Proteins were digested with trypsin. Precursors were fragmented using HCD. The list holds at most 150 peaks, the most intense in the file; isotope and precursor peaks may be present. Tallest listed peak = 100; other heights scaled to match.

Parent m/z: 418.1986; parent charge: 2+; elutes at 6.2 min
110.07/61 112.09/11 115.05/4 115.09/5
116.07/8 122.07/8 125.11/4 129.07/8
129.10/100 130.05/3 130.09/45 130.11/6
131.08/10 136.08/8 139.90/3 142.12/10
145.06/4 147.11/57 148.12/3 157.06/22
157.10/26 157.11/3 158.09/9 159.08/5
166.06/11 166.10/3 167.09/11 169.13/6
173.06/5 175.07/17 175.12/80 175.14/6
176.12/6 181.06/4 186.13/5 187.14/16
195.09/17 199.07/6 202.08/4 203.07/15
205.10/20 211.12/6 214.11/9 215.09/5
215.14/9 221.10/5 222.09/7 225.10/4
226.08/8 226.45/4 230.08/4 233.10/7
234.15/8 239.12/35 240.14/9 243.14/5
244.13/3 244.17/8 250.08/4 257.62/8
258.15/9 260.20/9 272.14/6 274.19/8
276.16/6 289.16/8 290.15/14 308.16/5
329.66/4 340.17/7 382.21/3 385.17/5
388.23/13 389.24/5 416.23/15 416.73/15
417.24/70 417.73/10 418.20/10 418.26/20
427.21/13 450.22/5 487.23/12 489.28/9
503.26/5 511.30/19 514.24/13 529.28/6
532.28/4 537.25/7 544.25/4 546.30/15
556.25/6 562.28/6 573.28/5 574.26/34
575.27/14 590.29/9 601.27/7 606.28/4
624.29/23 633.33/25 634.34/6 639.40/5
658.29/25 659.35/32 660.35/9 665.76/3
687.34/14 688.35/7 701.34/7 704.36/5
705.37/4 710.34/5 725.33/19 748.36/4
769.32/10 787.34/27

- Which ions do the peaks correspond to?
  y1 +R (175.12), y2 +N (289.16), y3 +V (388.23), y4 +T (489.28), y5 +G (546.30), y6 +S (633.33), y7 +D (748.36), b2 +SD (203.07), y1-H2O (157.11), y1-NH3 (158.09), y2-NH3 (272.14), y5-NH3 (529.28), y6-H2O²⁺ (308.16), a2 (175.07), immonium R-NH3 (112.09), y1 13C (176.12), y3 13C (389.24), y6 13C (634.34)

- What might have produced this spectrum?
  * SDSGTVNR (prob. 0.99)